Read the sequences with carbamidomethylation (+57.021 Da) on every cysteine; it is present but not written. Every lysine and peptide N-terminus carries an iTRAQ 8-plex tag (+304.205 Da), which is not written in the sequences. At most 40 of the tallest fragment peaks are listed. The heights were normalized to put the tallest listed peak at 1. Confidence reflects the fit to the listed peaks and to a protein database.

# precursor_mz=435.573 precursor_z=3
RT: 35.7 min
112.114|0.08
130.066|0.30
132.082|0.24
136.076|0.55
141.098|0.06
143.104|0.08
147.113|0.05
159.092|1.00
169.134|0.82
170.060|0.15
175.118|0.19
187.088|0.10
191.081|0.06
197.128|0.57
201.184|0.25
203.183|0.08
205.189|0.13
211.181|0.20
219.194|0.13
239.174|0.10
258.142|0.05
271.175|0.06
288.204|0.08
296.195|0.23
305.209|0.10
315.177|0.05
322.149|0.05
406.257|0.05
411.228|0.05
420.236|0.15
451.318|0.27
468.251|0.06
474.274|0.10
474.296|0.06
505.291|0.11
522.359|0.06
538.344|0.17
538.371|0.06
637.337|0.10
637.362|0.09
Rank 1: EAYYWLR - high, 98%
Modifications: only the fixed ones
Share of listed intensity explained: 33%
Bonds covered: 5 of 6
Precursor neutral mass: 1303.697 Da
Residues the ladder does not order: E1-A2
Assignments:
m/z 136.08: imm Y
m/z 159.09: imm W
m/z 175.12: y1
m/z 271.18: y2-17
m/z 288.20: y2
m/z 305.21: cleaved tag
m/z 406.26: a1
m/z 474.27: y3
m/z 505.29: b2
m/z 637.34: y4

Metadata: The biological source of the sample is Felis catus. Sample conditions: time: 7 days post-infection. Proteolysis was carried out with trypsin. Data were collected on TripleTOF 5600.